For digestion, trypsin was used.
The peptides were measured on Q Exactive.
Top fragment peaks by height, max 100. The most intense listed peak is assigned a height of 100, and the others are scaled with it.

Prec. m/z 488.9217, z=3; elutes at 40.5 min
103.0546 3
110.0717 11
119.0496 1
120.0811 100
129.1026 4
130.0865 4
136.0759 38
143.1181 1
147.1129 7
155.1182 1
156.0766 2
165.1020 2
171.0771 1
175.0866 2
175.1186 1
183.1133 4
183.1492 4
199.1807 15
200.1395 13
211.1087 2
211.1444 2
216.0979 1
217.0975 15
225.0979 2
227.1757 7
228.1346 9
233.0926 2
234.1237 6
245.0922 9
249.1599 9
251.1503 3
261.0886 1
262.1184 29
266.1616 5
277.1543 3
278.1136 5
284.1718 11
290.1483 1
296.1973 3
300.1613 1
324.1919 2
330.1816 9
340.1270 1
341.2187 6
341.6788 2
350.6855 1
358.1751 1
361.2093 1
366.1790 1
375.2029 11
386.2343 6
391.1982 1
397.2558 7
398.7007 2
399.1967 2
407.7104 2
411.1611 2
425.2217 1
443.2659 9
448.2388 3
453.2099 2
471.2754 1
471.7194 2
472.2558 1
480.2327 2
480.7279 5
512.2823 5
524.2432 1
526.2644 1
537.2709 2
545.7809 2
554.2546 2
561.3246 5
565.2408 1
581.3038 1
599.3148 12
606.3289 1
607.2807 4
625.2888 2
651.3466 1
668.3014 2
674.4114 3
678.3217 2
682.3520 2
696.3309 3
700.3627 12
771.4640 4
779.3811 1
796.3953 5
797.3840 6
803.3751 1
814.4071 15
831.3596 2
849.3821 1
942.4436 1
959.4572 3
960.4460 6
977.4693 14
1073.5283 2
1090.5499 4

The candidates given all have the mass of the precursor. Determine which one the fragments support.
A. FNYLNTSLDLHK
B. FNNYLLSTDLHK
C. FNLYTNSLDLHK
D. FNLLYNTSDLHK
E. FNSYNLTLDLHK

Option D: FNLLYNTSDLHK. Per candidate, the matched b and y ions number 5 for A, 7 for B, 8 for C, 16 for D and 5 for E.

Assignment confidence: very strong
Assigned peaks:
110.0717: immonium H
120.0811: immonium F
129.1026: y(1)-H2O
130.0865: y(1)-NH3
136.0759: immonium Y
147.1129: y(1)
199.1807: int. LL-CO
200.1395: int. NL-CO
216.0979: int. NT
227.1757: int. LL
228.1346: int. NL
234.1237: a(2)
245.0922: b(2)-NH3
249.1599: int. LY-CO
251.1503: int. LH
262.1184: b(2)
266.1616: y(2)-H2O
277.1543: int. LY
278.1136: int. YN
284.1718: y(2)
300.1613: y(5)++
341.2187: int. NLL
341.6788: y(6)-H2O++
350.6855: y(6)++
358.1751: b(3)-NH3
366.1790: int. DLH
375.2029: b(3)
391.1982: int. LYN
397.2558: y(3)
398.7007: y(7)-H2O++
399.1967: y(7)-NH3++
407.7104: y(7)++
453.2099: int. SDLH
480.2327: y(8)-H2O++
480.7279: y(8)-NH3++
512.2823: y(4)
537.2709: y(9)-NH3++
545.7809: y(9)++
581.3038: y(5)-H2O
599.3148: y(5)
651.3466: b(5)
682.3520: y(6)-H2O
700.3627: y(6)
796.3953: y(7)-H2O
797.3840: y(7)-NH3
814.4071: y(7)
959.4572: y(8)-H2O
960.4460: y(8)-NH3
977.4693: y(8)
1073.5283: y(9)-NH3
1090.5499: y(9)
Probable co-eluting peptide: SHDALTAPLLSVDK (3+), giving b(2) 225.0979, b(3) 340.1270, y(3) 361.2093, b(4) 411.1611, y(4) 448.2388, b(5) 524.2432, y(5) 561.3246, b(6) 625.2888, y(6) 674.4114, b(7) 696.3309, y(7) 771.4640